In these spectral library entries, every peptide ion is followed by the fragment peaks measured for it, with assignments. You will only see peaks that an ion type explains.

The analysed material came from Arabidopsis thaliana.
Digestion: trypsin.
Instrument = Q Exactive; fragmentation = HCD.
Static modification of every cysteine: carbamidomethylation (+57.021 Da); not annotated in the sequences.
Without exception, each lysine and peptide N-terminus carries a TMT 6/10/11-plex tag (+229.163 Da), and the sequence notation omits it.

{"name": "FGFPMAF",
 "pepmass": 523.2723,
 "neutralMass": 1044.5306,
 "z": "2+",
 "mz_values": [120.081,166.086,201.105,229.100,230.170,237.123,300.136,349.241,377.236,434.259,553.332,581.327,678.382,781.425,809.421,852.462,880.457],
 "intensity_values": [2331,3117,302,310,662,919,133,166,428,1561,1938,9999,814,1400,2276,295,245],
 "assignment": ["immonium F","y1","int(PM-CO)","int(PM)","cleaved tag","y2","int(PMA)","a1","b1","b2","a3","b3","b4","a5","b5","a6","b6"]}
Match confidence: 99%

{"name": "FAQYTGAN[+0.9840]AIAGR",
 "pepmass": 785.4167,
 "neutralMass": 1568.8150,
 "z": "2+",
 "mz_values": [136.076,158.092,175.119,215.114,230.170,232.140,244.092,286.151,303.177,315.130,345.139,349.243,377.238,416.261,420.280,448.275,487.298,548.338,576.334,585.297,602.327,711.404,730.384,739.398,776.410,776.906,831.432,840.446,897.467,940.512,968.505,994.495,1066.512,1083.529,1105.534,1122.552,1154.567,1193.590,1267.650,1338.691],
 "intensity_values": [630,1178,2560,704,6563,553,441,1234,845,267,693,2157,4194,432,886,3017,9999,1019,4510,329,563,768,1401,2620,985,1729,2153,1595,980,274,702,2311,269,4843,681,1748,2636,3286,532,264],
 "assignment": ["immonium Y","y1-NH3","y1","y2-NH3","cleaved tag","y2","int(GAN[+0.9840])","y3-NH3","y3","int(GAN[+0.9840]A)","int(TGAN[+0.9840])","a1","b1","y4","a2","b2","y5","a3","b3","y6-NH3","y6","a4","y8","b4","prec-H2O++","prec-NH3++","y9","b5","b6","a7","b7","y10","b8-NH3","b8","y11-NH3","y11","b9","y12","b10","b11"]}
Match confidence: 99%

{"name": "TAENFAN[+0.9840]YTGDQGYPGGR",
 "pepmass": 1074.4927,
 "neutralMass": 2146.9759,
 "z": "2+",
 "mz_values": [136.074,175.118,212.102,230.170,272.133,303.223,331.217,369.187,374.259,386.214,402.254,503.304,531.298,549.277,606.298,617.342,645.338,717.333,734.357,764.416,792.410,835.447,849.376,863.445,961.441,978.472,1007.454,1065.487,1065.983,1113.538,1141.533,1152.509,1170.515,1242.575,1267.525,1285.541,1356.584,1414.630,1617.695],
 "intensity_values": [435,939,388,2954,340,1129,2865,3405,804,3895,1715,1082,3516,471,1035,705,3604,1184,8328,1888,2945,613,252,3421,518,8035,1226,1308,1870,313,1122,348,9999,409,522,2442,1264,1618,345],
 "assignment": ["immonium Y","y1","int(PGG)","cleaved tag","y3-NH3","a1","b1","y4-NH3","a2","y4","b2","a3","b3","y5","y6","a4","b4","y7-NH3","y7","a5","b5","a6","y8","b6","b7-NH3","b7","y10","prec-H2O++","prec-NH3++","a8","b8","y11-H2O","y11","b9","y12-H2O","y12","y13","b11","y15"]}
Match confidence: 99%

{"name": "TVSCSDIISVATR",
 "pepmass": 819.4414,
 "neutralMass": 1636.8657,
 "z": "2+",
 "mz_values": [175.119,230.170,259.140,303.223,330.176,331.216,347.203,402.290,430.286,517.316,533.302,649.349,677.344,759.472,810.434,810.930,874.491,879.405,961.531,992.492,1105.573,1121.556,1192.611,1208.586,1307.664],
 "intensity_values": [4312,7946,1286,1471,1494,4920,900,1035,3173,1324,965,830,702,5673,4473,7518,869,9999,1197,4706,2163,1687,1789,4322,3473],
 "assignment": ["y1","cleaved tag","y2-NH3","a1","y3-NH3","b1","y3","a2","b2","b3","y5","a4","b4","y7","prec-H2O++","prec-NH3++","y8","b6","y9","b7","b8","y10","b9","y11","y12"]}
Match confidence: 99%